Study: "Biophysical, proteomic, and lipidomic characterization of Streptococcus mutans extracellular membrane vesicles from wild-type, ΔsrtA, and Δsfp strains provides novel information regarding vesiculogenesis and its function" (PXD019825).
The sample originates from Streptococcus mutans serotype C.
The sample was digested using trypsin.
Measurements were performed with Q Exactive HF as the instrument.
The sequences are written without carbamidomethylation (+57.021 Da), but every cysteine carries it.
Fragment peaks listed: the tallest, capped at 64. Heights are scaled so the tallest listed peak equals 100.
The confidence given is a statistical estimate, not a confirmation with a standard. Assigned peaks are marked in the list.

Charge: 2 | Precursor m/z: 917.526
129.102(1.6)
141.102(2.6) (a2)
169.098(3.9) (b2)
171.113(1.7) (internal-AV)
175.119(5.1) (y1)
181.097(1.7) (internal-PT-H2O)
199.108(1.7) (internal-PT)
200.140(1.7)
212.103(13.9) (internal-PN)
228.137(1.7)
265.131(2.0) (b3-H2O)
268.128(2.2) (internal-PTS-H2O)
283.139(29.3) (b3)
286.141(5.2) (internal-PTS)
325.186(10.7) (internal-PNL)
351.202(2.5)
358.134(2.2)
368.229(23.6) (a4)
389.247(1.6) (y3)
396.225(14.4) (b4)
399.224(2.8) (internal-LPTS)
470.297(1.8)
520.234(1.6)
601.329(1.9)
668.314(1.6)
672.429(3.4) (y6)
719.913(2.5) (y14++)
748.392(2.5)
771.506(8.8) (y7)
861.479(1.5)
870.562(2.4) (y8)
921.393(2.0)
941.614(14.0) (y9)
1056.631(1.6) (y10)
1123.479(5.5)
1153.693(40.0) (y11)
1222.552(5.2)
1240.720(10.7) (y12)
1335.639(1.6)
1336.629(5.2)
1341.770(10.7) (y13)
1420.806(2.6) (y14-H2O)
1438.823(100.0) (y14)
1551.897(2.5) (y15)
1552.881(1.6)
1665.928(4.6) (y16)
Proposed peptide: APNLPTSPDAVVIVATIR
How sure: 0.99
Modifications: none | Monoisotopic mass: 1833.0360 Da | Bond coverage: 13 of 17 | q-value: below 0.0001 | Measured neutral mass: 1833.037 Da | Residues the ladder does not order: A1-P2, I13-A15, T16-I17